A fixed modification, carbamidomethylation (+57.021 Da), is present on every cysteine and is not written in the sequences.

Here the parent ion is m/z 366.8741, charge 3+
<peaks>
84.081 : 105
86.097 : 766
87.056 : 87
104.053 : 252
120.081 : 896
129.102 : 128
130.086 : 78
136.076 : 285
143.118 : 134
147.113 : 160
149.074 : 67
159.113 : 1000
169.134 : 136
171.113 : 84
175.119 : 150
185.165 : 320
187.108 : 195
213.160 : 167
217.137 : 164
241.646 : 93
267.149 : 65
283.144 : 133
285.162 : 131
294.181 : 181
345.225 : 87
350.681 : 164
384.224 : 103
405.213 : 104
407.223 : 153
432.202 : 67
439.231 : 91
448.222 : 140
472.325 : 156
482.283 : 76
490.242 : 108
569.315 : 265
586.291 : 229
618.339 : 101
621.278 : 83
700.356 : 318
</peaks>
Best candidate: SVVLMSHLGR [firm]
Formula: C47H83N15O13S
Theoretical neutral mass: 1097.6015 Da
Error: -1.0 ppm
Bond coverage: 7 of 9
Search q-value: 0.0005
Order not shown by the fragments: S1-V2, L8-G9
Peak identities: 175.119 (y1), 345.225 (y3), 482.283 (y4), 241.646 (y4 2+), 569.315 (y5), 285.162 (y5 2+), 700.356 (y6), 350.681 (y6 2+), 407.223 (y7 2+), 187.108 (b2), 159.113 (a2), 143.118 (LG-CO internal), 171.113 (LG internal), 185.165 (VL-CO internal), 213.160 (VL internal), 86.097 (Imm-L/I), 104.053 (Imm-M)

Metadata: The sample originates from Psylliodes chrysocephalus. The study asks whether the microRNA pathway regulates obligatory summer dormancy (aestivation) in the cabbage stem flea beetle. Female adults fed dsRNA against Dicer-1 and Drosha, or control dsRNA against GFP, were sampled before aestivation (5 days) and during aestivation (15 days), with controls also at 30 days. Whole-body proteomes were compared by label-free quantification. For digestion, trypsin was used. Fragmentation: HCD; instrument: Q Exactive.